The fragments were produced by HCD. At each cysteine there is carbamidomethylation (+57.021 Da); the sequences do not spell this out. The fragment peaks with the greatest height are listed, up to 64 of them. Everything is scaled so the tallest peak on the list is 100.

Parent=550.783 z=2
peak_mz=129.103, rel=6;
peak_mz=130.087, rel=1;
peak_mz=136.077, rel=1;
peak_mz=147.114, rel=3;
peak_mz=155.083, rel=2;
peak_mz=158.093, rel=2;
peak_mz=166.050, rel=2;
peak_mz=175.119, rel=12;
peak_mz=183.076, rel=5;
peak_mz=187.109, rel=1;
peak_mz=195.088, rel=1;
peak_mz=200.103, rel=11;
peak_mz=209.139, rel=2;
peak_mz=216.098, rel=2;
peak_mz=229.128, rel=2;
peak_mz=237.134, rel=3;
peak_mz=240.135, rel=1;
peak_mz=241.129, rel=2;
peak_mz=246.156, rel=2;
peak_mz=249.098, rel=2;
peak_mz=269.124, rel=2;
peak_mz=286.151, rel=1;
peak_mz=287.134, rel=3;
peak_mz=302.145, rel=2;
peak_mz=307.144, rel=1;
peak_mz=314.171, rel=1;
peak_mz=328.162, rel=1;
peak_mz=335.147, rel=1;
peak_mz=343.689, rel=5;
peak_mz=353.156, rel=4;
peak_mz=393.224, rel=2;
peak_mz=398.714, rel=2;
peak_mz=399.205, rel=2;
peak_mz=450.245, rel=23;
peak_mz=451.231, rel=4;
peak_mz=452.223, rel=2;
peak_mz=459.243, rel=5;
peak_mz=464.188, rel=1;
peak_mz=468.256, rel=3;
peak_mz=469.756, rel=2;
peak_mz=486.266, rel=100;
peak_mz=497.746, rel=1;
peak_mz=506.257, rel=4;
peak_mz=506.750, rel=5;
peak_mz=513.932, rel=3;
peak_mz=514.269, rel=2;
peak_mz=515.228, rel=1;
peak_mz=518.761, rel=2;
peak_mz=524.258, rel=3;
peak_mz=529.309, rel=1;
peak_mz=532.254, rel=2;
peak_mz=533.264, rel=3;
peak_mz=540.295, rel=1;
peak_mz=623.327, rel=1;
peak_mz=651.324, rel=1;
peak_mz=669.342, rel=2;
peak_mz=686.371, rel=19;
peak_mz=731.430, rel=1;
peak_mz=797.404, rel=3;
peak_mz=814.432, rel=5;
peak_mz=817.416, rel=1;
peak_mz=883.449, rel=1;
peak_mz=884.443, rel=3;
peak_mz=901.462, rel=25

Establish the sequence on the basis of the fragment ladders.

The precursor has m/z 550.783 and charge 2+, which gives a neutral mass of 1099.551 Da.

Reading from the C-terminal end, the y series starts at water plus a proton (19.018):
y1 175.119: +156.101 = R
y2 246.156: +71.037 = A
y3 393.224: +147.068 = F
y4 450.245: +57.021 = G
y6 686.371: +236.126 = a gap that fits H + V (order open)
y7 814.432: +128.061 = Q
y8 901.462: +87.030 = S
Difference between MH+ and the last y ion: 199.10 = a gap that fits A + Q (order open)

For the b series, read from the N-terminus and start from a proton (1.007):
b2 200.103: +199.096 = a gap that fits A + Q (order open)
b3 287.134: +87.031 = S
b(n) 651.324: +364.190 = a gap that this step does not resolve

These steps get as far as {199.096}SQ{236.126}GFAR, leaving the gaps open.

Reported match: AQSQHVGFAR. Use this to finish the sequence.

199.096: AQ, 199.096 by calculation
236.126: HV, 236.127 by calculation
Calculated mass 1099.552 Da; observed 1099.551 Da.

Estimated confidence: 99%
Ion assignments: 175.119 -> y1, 246.156 -> y2, 393.224 -> y3, 450.245 -> y4, 686.371 -> y6, 343.689 -> y6 2+, 814.432 -> y7, 901.462 -> y8, 451.231 -> y8 2+, 200.103 -> b2, 287.134 -> b3, 651.324 -> b6, 158.093 -> y1-NH3, 229.128 -> y2-NH3, 669.342 -> y6-NH3, 797.404 -> y7-NH3, 399.205 -> y7-NH3 2+, 883.449 -> y8-H2O, 884.443 -> y8-NH3, 506.257 -> y9-H2O 2+, 506.750 -> y9-NH3 2+, 183.076 -> b2-NH3, 269.124 -> b3-H2O, 623.327 -> a6, 209.139 -> int. HV-CO, 216.098 -> int. QS, 237.134 -> int. HV, 335.147 -> int. SQH-H2O, 353.156 -> int. SQH, 452.223 -> int. SQHV